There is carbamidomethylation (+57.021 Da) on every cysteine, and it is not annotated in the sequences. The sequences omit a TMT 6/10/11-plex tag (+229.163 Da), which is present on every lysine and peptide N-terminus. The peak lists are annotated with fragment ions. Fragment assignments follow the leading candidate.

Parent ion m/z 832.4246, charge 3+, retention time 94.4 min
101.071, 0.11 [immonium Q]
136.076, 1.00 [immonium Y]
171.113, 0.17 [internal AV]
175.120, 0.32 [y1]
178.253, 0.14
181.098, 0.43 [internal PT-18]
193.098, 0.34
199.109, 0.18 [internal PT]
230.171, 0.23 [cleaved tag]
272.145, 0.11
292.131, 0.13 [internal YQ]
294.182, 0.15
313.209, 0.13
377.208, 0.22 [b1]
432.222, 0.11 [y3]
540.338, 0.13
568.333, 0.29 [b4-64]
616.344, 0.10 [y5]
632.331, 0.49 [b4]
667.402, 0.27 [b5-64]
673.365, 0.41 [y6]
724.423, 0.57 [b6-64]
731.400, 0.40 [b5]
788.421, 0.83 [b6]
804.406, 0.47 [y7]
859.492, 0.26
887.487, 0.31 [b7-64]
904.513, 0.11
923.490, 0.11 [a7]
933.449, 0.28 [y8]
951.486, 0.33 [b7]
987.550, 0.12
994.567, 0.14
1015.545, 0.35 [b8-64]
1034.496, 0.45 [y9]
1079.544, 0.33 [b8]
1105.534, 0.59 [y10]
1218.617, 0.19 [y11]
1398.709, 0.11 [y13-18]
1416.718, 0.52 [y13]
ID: M[+15.9949]PSAVGYQPTLATEMGALQER (confidence 99%)
Modifications: oxidation on M1
Chemical formula: C104[13C]4H176N27[15N]O35S2
Calculated monoisotopic mass: 2494.2399 Da
Intensity explained: 86%
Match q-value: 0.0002
Order not fixed by the main ion series: P2-A4, P9-T10, A17-L18, Q19-E20

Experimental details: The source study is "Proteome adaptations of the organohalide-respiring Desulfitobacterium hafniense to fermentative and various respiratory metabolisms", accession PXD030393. Sample: Desulfitobacterium hafniense DCB-2. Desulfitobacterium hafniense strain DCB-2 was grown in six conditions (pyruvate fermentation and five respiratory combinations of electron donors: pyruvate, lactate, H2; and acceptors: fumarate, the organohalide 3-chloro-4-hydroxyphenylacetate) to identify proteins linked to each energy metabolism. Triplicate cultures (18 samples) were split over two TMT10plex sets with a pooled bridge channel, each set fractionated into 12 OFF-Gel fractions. Sample details: strain: DCB-2; material: cells; extract: OFF-Gel peptide fraction; fraction: 02. Digestion of the proteins employed trypsin. Run on Orbitrap Fusion Lumos, fragmented with HCD.